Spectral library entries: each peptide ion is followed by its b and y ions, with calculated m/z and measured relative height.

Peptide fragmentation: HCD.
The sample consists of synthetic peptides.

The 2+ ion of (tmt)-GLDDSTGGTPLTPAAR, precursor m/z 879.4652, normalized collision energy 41
175.119 66% "y1"
246.156 8% "y2"
287.192 48% "b1"
400.276 23% "b2"
414.246 55% "y4"
515.303 88% "b3"
628.378 1% "y6"
630.330 100% "b4"
717.362 23% "b5"
725.430 39% "y7"
818.409 15% "b6"
826.478 5% "y8"
875.431 17% "b7"
883.500 7% "y9"
932.452 35% "b8"
940.521 21% "y10"
1033.500 45% "b9"
1041.569 13% "y11"
1128.601 66% "y12"
1130.553 4% "b10"
1243.637 42% "b11"
1344.684 5% "b12"
1358.655 10% "y14"
1471.739 4% "y15"

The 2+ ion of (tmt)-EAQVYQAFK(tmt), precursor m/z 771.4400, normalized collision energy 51
359.213 100% "b1"
376.276 17% "y1"
430.250 70% "b2"
523.344 8% "y2"
558.308 89% "b3"
594.381 5% "y3"
657.377 18% "b4"
722.440 2% "y4"
820.440 5% "b5"
948.499 2% "b6"

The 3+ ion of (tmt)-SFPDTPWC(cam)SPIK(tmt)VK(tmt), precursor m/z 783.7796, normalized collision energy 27
317.202 27% "b1"
376.276 35% "y1"
416.805 12% "y3^2+"
464.271 52% "b2"
475.344 16% "y2"
521.873 67% "y5^2+"
565.389 32% "y6^2+"
645.404 24% "y7^2+"
676.350 83% "b4"
738.444 5% "y8^2+"
777.398 41% "b5"
786.970 43% "y9^2+"
832.602 10% "y3"
837.494 100% "y10^2+"
895.008 3% "y11^2+"
937.997 12% "b12^2+"
943.534 46% "y12^2+"
987.532 14% "b13^2+"
1017.068 10% "y13^2+"
1042.739 15% "y5"
1129.771 9% "y6"
1220.561 4% "b8"
1289.802 3% "y7"
1307.593 4% "b9"

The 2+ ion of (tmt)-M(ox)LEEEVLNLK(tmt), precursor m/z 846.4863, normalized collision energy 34
376.276 100% "y1"
377.206 43% "b1"
489.360 42% "y2"
490.290 10% "b2"
603.403 65% "y3"
619.332 19% "b3"
716.487 46% "y4"
748.375 7% "b4"
877.417 18% "b5"
944.598 24% "y6"
976.486 16% "b6"
1073.640 20% "y7"
1089.570 11% "b7"
1202.683 16% "y8"
1315.767 21% "y9"

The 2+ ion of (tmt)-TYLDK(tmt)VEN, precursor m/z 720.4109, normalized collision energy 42
331.218 58% "b1"
494.281 49% "b2"
540.329 28% "b5^2+"
589.863 18% "b6^2+"
607.365 30% "b3"
654.384 18% "b7^2+"
718.430 38% "y4"
722.392 100% "b4"
833.457 10% "y5"
946.541 10% "y6"
1109.604 9% "y7"

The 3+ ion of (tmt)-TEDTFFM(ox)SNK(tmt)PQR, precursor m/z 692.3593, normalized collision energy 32
175.119 46% "y1"
303.178 1% "y2"
331.218 15% "b1"
379.248 13% "y4^2+"
400.230 49% "y3"
436.269 27% "y5^2+"
460.260 18% "b2"
479.785 24% "y6^2+"
553.303 4% "y7^2+"
575.287 100% "b3"
626.837 5% "y8^2+"
676.335 40% "b4"
700.371 5% "y9^2+"
750.895 52% "y10^2+"
757.488 5% "y4"
808.409 11% "y11^2+"
823.404 62% "b5"
838.424 42% "b10^2+"
871.531 5% "y5"
872.930 8% "y12^2+"
950.979 24% "b12^2+"
958.563 14% "y6"
970.472 24% "b6"
1117.507 2% "b7"
1204.539 1% "b8"
1252.667 1% "y8"
1318.582 1% "b9"